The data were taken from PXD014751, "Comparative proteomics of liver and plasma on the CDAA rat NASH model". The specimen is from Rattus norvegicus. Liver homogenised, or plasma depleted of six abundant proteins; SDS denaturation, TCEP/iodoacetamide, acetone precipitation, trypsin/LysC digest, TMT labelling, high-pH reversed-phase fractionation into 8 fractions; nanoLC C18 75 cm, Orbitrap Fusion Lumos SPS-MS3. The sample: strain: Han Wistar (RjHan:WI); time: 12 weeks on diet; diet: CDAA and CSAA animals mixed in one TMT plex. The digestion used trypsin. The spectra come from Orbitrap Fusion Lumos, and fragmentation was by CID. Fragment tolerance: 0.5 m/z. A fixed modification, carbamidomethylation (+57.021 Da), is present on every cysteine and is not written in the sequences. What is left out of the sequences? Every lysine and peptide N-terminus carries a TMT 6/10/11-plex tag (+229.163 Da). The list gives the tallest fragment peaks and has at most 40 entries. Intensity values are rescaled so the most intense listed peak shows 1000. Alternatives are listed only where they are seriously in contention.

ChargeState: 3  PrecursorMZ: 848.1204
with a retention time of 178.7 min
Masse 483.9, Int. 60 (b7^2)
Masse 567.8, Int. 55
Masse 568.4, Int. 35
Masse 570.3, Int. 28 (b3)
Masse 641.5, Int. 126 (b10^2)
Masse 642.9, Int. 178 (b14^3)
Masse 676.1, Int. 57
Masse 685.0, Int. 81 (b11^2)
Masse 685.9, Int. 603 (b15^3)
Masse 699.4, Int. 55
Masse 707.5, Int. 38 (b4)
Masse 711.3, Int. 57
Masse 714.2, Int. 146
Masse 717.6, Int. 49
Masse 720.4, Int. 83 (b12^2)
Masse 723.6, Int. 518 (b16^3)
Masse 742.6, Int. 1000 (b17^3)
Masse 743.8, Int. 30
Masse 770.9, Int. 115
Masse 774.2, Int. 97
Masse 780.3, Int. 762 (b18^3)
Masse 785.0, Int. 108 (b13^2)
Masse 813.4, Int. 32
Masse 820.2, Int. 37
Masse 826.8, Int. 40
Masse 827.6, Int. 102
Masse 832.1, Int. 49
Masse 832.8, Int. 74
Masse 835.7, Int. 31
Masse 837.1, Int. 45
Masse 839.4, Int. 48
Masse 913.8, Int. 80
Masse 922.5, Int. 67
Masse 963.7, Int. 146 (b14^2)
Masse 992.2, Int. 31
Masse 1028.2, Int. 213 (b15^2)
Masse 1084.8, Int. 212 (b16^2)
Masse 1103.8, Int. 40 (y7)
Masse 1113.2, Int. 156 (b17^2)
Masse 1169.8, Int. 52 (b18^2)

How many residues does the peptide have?
Its length is 19 residues.

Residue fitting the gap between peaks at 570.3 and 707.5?
Difference 137.2, in line with histidine (H) (residue mass 137.1).

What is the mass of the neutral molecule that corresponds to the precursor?
2541.339 Da = 3 × (m/z − 1.00728).

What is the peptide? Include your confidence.
NIIHGSDSVESAEKEIGLW
Confidence in the match: 0.99

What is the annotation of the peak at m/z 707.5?
The peak at m/z 707.5 is b4: the first 4 residues (NIIH), charge 1+.